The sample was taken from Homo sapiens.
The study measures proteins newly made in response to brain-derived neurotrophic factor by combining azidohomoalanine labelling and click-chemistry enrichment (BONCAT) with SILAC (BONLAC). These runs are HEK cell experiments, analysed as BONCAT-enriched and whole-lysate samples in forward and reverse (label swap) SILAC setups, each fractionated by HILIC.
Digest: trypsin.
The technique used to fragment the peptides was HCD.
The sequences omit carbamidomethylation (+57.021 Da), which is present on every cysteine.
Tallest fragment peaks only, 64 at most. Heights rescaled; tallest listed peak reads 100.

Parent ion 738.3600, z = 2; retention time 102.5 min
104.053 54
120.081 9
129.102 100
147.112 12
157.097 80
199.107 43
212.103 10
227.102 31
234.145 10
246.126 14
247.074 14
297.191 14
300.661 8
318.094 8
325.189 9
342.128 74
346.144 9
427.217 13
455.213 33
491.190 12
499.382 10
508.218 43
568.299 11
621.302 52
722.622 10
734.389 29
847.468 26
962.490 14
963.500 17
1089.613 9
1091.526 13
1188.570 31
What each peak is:
- 147.112: y1+
- 234.145: y2+
- 508.218: y4+
- 621.302: y5+
- 734.389: y6+
- 847.468: y7+
- 962.490: y8+
- 1091.526: y9+
- 1188.570: y10+
- 157.097: b1+
- 491.190: y4-NH3+
- 129.102: a1+
- 199.107: int PE-CO
- 227.102: int PE
- 342.128: int PED
- 455.213: int PEDI
- 568.299: int PEDII
- 104.053: Imm-M
- 963.500: y8+ isotope
Sequences that fit:
1. (+43.01)-IMPEDIIINCSK | 0.90
Calculated mass: 1474.7160 Da
Intensity explained: 83%
Bond coverage: 10 of 11
Protein match: DNA topoisomerase 1 (TOP1, P11387)
Observed mass: 1474.705 Da